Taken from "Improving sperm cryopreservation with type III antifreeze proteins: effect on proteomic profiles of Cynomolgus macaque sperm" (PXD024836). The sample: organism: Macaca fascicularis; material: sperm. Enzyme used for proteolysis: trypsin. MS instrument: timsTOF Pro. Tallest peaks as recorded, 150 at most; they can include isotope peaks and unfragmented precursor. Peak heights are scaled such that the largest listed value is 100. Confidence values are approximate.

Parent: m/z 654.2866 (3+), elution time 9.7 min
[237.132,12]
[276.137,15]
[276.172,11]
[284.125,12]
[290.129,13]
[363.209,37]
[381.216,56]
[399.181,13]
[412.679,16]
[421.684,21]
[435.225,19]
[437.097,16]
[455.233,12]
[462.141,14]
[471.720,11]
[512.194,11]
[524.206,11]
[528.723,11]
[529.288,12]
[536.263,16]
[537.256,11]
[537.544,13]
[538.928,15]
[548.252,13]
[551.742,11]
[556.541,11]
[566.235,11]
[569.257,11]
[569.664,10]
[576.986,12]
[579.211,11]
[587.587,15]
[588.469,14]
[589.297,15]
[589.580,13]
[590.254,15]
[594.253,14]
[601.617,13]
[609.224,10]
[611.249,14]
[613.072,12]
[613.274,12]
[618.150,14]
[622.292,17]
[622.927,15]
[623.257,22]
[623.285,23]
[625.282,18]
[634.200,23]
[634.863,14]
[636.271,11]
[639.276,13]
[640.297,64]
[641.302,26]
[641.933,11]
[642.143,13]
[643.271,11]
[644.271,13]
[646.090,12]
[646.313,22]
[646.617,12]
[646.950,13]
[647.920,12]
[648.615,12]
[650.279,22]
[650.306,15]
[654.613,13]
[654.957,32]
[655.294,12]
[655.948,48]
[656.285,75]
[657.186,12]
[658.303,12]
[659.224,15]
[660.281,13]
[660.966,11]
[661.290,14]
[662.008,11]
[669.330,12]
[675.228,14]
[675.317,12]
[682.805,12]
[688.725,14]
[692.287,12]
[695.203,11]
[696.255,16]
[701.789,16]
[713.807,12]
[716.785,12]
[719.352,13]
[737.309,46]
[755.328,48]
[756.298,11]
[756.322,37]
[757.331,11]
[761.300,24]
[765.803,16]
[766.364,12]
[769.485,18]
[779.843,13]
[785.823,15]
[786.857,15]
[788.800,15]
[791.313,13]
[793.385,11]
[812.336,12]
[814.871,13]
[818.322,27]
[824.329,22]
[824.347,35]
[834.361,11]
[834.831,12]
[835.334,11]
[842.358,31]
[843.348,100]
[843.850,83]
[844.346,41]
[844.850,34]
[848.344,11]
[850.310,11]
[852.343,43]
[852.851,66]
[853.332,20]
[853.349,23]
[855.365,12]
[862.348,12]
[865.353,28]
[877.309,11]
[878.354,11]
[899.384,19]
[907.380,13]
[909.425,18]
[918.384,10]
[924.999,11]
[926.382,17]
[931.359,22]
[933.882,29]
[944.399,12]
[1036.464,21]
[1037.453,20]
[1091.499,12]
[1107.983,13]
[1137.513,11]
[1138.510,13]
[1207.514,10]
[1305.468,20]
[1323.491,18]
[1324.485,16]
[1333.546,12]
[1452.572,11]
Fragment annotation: 276.172: b2, 363.209: y3-H2O, 381.216: y3, 412.679: y8^2, 569.257: b11^2, 622.292: y6-H2O, 640.297: y6, 641.302: y6 M+1, 646.313: b6, 648.615: prec-NH3^3, 661.290: b13^2, 701.789: y14^2, 737.309: y7, 785.823: y16-H2O^2, 793.385: b7, 824.347: y8, 834.831: y17-NH3^2, 835.334: y17-NH3^2 M+1, 843.348: y17^2, 843.850: y17^2 M+1, 844.346: y17^2 M+2, 844.850: y17^2 M+3, 907.380: y9-H2O, 1036.464: b10, 1137.513: b11, 1138.510: b11 M+1, 1207.514: b12-NH3
Peptide matches: {"FKPGESFGGETSN(-nh3)SGDPHK": "40%"}